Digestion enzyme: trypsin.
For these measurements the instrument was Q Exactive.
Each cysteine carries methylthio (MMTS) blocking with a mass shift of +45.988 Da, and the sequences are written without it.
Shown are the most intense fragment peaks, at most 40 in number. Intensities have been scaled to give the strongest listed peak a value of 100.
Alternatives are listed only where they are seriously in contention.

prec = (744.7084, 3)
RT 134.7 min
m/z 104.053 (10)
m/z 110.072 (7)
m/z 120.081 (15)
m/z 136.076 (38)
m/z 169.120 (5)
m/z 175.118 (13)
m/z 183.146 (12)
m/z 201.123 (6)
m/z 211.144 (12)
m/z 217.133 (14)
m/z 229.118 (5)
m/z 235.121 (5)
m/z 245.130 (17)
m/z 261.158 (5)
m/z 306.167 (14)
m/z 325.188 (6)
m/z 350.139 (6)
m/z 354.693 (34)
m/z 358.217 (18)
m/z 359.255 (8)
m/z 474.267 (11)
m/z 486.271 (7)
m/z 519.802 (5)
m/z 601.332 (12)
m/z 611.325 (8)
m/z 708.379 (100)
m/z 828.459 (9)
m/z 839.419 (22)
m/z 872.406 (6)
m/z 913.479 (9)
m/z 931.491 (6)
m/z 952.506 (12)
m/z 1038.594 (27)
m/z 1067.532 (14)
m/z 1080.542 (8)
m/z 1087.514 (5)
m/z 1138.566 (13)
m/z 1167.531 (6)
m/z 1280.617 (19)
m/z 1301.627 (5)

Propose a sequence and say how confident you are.
1) IPFLQSGTSYADLMPHDLAR	near certain

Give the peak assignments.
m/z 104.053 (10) M immonium
m/z 110.072 (7) H immonium
m/z 120.081 (15) F immonium
m/z 136.076 (38) Y immonium
m/z 169.120 (5) unknown
m/z 175.118 (13) y1
m/z 183.146 (12) a2
m/z 201.123 (6) internal-DL-CO
m/z 211.144 (12) b2
m/z 217.133 (14) internal-PF-CO
m/z 229.118 (5) internal-DL
m/z 235.121 (5) internal-PH
m/z 245.130 (17) internal-PF
m/z 261.158 (5) internal-FL
m/z 306.167 (14) y5^2
m/z 325.188 (6) unknown
m/z 350.139 (6) unknown
m/z 354.693 (34) y6^2
m/z 358.217 (18) b3
m/z 359.255 (8) unknown
m/z 474.267 (11) y4
m/z 486.271 (7) internal-PFLQ
m/z 519.802 (5) unknown
m/z 601.332 (12) unknown
m/z 611.325 (8) y5
m/z 708.379 (100) y6
m/z 828.459 (9) unknown
m/z 839.419 (22) y7
m/z 872.406 (6) y16-H2O^2
m/z 913.479 (9) b9-H2O
m/z 931.491 (6) b9
m/z 952.506 (12) y8
m/z 1038.594 (27) unknown
m/z 1067.532 (14) y9
m/z 1080.542 (8) unknown
m/z 1087.514 (5) unknown
m/z 1138.566 (13) y10
m/z 1167.531 (6) unknown
m/z 1280.617 (19) b12
m/z 1301.627 (5) y11